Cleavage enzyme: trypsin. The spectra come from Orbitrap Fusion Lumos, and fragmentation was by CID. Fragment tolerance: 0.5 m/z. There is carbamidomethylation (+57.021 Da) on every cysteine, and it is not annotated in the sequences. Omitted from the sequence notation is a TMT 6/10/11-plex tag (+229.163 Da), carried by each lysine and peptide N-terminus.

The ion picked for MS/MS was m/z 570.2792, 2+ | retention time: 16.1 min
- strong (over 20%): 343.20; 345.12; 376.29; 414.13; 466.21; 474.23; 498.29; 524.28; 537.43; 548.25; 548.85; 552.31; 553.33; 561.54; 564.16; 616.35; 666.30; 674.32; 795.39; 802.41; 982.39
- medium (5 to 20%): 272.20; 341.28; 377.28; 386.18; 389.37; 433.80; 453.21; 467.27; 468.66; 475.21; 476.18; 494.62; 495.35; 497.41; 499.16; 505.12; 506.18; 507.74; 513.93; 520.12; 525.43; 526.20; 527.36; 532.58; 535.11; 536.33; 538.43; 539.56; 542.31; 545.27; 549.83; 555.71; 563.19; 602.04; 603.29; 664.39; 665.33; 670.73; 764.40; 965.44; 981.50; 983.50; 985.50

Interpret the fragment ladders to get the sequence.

Precursor record: m/z 570.2792 | charge 2+ | neutral mass 1138.544 Da.

y ions in order from the C-terminus, measured from water plus a proton (19.018):
y? 466.21: +447.19 = a gap of unknown composition
y? 666.30: +200.09 = possibly A + E, or L/I + S, or T + V (order not shown)
y? 795.39: +129.09 = E
What remains between the final y ion and the whole peptide (MH+)? 344.16 = D with the terminal +229.16

Series: b; read from: N-terminus; start: a proton (1.007):
b1 345.12: +344.11 = D with the terminal +229.16
b2 474.23: +129.11 = E
b3 545.27: +71.04 = A
b4 674.32: +129.05 = E
b5 802.41: +128.09 = Q
b6 965.44: +163.03 = Y
(MH+ - H2O) less the final b ion: 156.10 = R

Result: DEAEQYR, 1138.546 Da (calculated).

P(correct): 98%
Ion assignments:
- 345.12: b1+
- 466.21: y3+
- 474.23: b2+
- 475.21: b2+ M+1
- 545.27: b3+
- 561.54: precursor-H2O++
- 666.30: y5+
- 674.32: b4+
- 795.39: y6+
- 802.41: b5+
- 965.44: b6+